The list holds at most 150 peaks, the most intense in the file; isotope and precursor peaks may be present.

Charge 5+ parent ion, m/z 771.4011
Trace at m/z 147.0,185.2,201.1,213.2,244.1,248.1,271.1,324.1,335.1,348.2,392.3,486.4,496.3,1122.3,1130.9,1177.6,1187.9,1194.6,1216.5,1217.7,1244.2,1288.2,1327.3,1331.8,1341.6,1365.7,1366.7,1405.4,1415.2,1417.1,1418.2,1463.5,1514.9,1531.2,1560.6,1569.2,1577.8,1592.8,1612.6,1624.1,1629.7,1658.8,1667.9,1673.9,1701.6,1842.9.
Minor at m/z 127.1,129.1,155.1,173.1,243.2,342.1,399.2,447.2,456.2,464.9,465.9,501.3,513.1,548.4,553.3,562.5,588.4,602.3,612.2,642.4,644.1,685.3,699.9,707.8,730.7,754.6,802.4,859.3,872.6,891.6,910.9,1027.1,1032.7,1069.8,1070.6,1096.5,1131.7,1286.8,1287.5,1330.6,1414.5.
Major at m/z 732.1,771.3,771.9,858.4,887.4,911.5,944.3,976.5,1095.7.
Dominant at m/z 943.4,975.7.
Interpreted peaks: y1 = 147.0, y2 = 248.1, y16²⁺ = 891.6, y20²⁺ = 1095.7, y21³⁺ = 754.6, y24²⁺ = 1286.8, y24³⁺ = 858.4, y25³⁺ = 887.4, y26³⁺ = 910.9, y27²⁺ = 1414.5, y27³⁺ = 943.4, y28³⁺ = 975.7, y30³⁺ = 1032.7, b2 = 129.1, b11 = 872.6, b15 = 1194.6, b5-H2O = 342.1, b6-H2O = 399.2, b7-H2O = 456.2, b8-H2O = 513.1, b9-H2O = 612.2, b12-H2O = 911.5, a9 = 602.3
Ranked matches:
- AGSGSGGGVQNGPPASPTLAHEAAPLPSGRPRPTTNLFTK (prob. 0.90)
Elemental formula: C166H266N52O54 | Theoretical neutral mass: 3851.9667 Da | Precursor error: +0.6 ppm | Share of listed intensity explained: 46% | Backbone bonds with an ion: 13 of 39 | Precursor neutral mass: 3851.969 Da

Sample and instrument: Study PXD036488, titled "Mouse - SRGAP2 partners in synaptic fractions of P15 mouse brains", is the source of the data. Species of origin: Mus musculus. Sample conditions: strain: Swiss; material: brain synaptic membrane fraction; time: postnatal day 15; extract: co-immunoprecipitation, on-bead tryptic digest. Protease used: trypsin. These are HCD spectra acquired on Orbitrap Fusion. MS2 resolution: low (0.5 m/z tolerance).